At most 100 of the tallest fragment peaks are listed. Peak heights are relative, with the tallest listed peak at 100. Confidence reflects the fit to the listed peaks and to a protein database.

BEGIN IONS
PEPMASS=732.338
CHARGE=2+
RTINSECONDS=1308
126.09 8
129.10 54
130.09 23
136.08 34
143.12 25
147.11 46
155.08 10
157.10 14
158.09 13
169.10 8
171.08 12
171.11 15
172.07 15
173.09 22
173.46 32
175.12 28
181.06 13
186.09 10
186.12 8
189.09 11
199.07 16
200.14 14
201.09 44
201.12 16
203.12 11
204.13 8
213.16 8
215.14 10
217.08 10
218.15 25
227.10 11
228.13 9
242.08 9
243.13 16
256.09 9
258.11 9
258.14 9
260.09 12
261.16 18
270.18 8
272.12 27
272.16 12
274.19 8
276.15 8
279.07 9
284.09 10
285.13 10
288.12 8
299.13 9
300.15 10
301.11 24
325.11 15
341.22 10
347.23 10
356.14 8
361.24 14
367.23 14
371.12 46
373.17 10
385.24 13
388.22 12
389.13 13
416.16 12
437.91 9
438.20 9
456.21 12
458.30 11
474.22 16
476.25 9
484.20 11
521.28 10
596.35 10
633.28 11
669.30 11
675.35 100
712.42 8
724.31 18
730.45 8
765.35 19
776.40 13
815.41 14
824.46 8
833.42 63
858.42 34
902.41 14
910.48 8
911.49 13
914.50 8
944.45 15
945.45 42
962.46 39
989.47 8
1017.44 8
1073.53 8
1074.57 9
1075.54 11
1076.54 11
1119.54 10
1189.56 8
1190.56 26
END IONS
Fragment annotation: y1 +K 147.11, y3 +TL 361.24, y4 +C[Carbamidomethyl] 521.28, y6 +PG 675.35, y7 +T 776.40, y8 +G 833.42, y9 +E 962.46, y10 +L 1075.54, y11 +D 1190.56, b2 +ES 217.08, b4 +GD 389.13, y1-18 129.10, y1-17 130.09, y8-18 815.41, y9-18 944.45, b2-18 199.07, b3-18 256.09, b4-18 371.12, b5-18 484.20, a2 189.09, SGD-18 internal 242.08, SGD internal 260.09, EGT internal 288.12, LEG internal 300.15, SGDL internal 373.17, TPGC[Carbamidomethyl] internal 416.16, y10 isotope 1076.54
Candidate: ESGDLEGTPGC[Carbamidomethyl]TLK (confidence 0.99)
Formula: C59H98N16O25S
Theoretical neutral mass: 1462.6610 Da
Share of listed intensity explained: 38%
Bond coverage: 10 of 13
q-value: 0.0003
Measured neutral mass: 1462.661 Da

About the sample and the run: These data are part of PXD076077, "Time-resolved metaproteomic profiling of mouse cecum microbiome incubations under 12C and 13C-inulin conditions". Enzyme used for proteolysis: trypsin. The fragmentation method was HCD, and the measurements were made on Orbitrap Fusion.